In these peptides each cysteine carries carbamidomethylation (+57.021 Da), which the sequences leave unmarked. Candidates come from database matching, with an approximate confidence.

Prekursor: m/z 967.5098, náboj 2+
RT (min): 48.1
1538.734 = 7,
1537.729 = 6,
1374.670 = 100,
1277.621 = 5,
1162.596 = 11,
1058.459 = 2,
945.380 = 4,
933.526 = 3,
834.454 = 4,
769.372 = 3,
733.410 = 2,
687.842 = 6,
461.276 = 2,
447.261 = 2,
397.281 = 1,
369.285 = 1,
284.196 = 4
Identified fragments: [(733.410, "y7"), (834.454, "y8 +T"), (933.526, "y9 +V"), (1162.596, "y12 +GGD"), (1277.621, "y13 +D"), (1374.670, "y14 +P"), (687.842, "y14++"), (1537.729, "y15 +Y"), (769.372, "y15++"), (284.196, "b3 +LAV"), (397.281, "b4 +L"), (369.285, "a4"), (447.261, "int(AVLY)"), (1538.734, "y15 13C")]
Suggested sequence: LAVLYPDGGDVTTSDLVAK (confidence 90%)
PTMs: none
Backbone bonds with an ion: 8 of 18
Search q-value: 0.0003

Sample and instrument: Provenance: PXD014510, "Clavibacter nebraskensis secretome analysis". Organism of origin: Clavibacter nebraskensis NCPPB 2581. Experimental condition: material: bacterial secretome; strain: DOAB232 (weakly aggressive); medium: tomato xylem sap (non-host). The proteins were cleaved with trypsin. The instrument used was Q Exactive.